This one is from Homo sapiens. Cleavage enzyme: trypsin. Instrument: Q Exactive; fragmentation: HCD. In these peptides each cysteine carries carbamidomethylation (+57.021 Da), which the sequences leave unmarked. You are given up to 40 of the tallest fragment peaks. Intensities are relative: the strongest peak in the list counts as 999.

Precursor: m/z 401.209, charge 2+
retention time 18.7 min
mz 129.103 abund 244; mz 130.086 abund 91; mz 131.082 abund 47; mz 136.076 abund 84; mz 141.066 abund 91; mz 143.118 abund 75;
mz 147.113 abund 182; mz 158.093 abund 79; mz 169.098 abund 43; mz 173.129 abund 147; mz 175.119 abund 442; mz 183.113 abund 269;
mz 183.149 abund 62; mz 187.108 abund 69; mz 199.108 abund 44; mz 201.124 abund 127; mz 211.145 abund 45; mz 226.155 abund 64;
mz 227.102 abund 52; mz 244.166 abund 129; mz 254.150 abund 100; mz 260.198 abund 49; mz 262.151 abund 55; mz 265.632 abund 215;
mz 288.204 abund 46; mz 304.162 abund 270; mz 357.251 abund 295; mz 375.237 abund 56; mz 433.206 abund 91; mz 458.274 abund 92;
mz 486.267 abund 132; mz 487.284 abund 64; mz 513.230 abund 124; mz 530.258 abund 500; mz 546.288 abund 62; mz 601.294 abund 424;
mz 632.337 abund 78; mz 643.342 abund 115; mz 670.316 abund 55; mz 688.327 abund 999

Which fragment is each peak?
158.093 is y1-NH3+ | 169.098 is internal-AP | 173.129 is a2+ | 175.119 is y1+ | 183.113 is b2-H2O+ | 199.108 is internal-PQ(+0.98)-CO | 201.124 is b2+ | 227.102 is internal-PQ(+0.98) | 244.166 is a3+ | 254.150 is b3-H2O+ | 265.632 is y4++ | 304.162 is y2+ | 433.206 is y3+ | 513.230 is y4-NH3+ | 530.258 is y4+ | 601.294 is y5+ | 670.316 is y6-H2O+ | 688.327 is y6+

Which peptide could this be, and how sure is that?
ISAPQ(+0.98)ER - 99%

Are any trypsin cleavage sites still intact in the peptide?
Missed sites: 0.

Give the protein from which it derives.
Beta-centractin (ACTR1B, P42025), residues 330 to 336; number of other genes with the same peptide: 1.

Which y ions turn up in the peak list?
y1, y2, y3, y4, y5 and y6.